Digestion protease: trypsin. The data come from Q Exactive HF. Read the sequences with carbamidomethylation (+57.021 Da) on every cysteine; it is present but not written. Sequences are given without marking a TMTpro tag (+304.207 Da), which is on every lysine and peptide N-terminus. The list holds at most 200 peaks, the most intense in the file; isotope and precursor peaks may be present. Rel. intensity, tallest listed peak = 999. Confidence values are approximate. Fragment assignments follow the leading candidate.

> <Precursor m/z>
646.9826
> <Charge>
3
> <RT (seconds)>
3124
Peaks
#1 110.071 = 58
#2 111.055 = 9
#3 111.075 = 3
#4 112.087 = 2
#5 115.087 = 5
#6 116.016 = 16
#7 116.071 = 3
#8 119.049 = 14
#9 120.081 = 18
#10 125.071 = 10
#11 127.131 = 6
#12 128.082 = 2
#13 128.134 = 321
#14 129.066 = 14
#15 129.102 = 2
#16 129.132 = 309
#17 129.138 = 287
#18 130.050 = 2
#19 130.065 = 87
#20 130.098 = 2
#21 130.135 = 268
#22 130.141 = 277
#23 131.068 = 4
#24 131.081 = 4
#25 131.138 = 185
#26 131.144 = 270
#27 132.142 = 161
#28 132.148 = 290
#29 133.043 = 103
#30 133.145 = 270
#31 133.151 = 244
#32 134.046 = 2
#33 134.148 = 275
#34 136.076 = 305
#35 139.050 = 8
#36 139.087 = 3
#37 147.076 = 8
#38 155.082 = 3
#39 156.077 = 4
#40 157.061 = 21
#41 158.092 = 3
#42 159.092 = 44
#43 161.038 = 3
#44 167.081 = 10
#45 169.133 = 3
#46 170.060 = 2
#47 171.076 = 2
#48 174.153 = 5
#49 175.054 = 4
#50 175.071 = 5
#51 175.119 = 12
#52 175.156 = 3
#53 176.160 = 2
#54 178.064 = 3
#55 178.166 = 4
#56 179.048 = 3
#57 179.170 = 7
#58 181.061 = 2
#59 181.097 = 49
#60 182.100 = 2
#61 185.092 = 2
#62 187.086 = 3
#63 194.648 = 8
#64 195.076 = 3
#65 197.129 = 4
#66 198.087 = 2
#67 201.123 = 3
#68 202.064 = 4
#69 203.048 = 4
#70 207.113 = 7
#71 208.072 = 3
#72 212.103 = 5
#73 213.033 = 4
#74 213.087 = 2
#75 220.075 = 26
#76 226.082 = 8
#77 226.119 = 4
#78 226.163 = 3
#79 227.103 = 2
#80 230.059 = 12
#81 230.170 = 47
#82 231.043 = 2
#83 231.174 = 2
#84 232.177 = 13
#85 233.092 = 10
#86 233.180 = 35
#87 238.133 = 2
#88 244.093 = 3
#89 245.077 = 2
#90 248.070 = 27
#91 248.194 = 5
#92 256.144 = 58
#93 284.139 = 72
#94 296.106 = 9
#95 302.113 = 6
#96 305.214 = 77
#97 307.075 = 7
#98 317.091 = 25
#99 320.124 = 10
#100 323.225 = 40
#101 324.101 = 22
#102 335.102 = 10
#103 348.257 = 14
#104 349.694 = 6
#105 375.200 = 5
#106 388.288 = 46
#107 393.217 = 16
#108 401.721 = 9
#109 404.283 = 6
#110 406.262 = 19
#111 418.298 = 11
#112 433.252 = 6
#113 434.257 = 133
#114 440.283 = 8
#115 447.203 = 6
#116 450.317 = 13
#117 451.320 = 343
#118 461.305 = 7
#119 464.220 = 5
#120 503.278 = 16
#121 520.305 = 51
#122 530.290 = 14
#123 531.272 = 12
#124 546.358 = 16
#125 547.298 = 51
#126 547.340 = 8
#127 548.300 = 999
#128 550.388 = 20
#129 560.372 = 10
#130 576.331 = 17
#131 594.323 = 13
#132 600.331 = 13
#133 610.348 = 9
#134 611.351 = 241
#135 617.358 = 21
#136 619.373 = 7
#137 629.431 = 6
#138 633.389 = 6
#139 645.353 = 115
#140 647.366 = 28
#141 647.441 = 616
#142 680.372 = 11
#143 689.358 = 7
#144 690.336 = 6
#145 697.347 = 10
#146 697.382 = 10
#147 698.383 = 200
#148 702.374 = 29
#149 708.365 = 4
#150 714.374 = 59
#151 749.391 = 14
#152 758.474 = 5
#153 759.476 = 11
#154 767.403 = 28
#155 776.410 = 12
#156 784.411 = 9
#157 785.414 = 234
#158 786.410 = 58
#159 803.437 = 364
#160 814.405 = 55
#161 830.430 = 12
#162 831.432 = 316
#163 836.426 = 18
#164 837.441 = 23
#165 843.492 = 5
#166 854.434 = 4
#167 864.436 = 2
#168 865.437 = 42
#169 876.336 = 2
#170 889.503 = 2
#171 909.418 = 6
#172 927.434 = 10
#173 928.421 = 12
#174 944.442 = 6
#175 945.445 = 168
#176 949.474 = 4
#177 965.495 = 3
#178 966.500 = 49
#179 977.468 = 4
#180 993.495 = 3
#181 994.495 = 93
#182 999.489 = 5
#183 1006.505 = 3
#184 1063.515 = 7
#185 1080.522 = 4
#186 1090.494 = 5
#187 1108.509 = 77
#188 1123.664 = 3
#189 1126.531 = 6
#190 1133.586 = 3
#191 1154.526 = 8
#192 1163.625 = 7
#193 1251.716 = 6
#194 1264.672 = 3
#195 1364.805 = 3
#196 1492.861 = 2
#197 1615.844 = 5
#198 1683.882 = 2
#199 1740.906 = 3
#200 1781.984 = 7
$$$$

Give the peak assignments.
m/z 127.131: reporter ion
m/z 128.134: reporter ion
m/z 129.132: reporter ion
m/z 129.138: reporter ion
m/z 130.135: reporter ion
m/z 130.141: reporter ion
m/z 131.138: reporter ion
m/z 131.144: reporter ion
m/z 132.142: reporter ion
m/z 132.148: reporter ion
m/z 133.043: immonium C(cam)
m/z 133.145: reporter ion
m/z 133.151: reporter ion
m/z 134.046: immonium C(cam) iso1
m/z 134.148: reporter ion
m/z 136.076: immonium Y
m/z 147.076: internal-SS-28
m/z 157.061: internal-SS-18
m/z 159.092: immonium W
m/z 175.071: internal-SS
m/z 212.103: internal-NP
m/z 220.075: internal-CS-28
m/z 226.163: y1(2+)
m/z 230.059: internal-CS-18
m/z 248.070: internal-CS
m/z 256.144: internal-PW-28
m/z 284.139: internal-PW
m/z 296.106: internal-YC-28
m/z 305.214: intact tag
m/z 317.091: internal-CSS-18
m/z 324.101: internal-YC
m/z 335.102: internal-CSS
m/z 349.694: y3(2+)
m/z 406.262: a1
m/z 434.257: b1
m/z 447.203: internal-PWY
m/z 451.320: y1
m/z 464.220: y5-18(2+)
m/z 520.305: a2
m/z 530.290: b2-18
m/z 531.272: b2-17
m/z 548.300: b2
m/z 594.323: y2-17
m/z 611.351: y2
m/z 617.358: a3
m/z 645.353: b3
m/z 680.372: y3-18
m/z 698.383: y3
m/z 767.403: y4-18
m/z 785.414: y4
m/z 803.437: a4
m/z 814.405: b4-17
m/z 831.432: b4
m/z 927.434: y5-18
m/z 928.421: y5-17
m/z 945.445: y5
m/z 966.500: a5
m/z 977.468: b5-17
m/z 994.495: b5
m/z 1090.494: y6-18
m/z 1108.509: y6
m/z 1126.531: a6
m/z 1154.526: b6

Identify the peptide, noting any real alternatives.
1) ENPWYCSSCK, probability 0.99

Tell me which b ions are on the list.
b1, b2, b3, b4, b5 and b6.

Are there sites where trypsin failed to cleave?
The peptide contains none.

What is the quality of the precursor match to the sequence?
Taking 646.9826 as the calculated m/z, the error equals -0.1 ppm.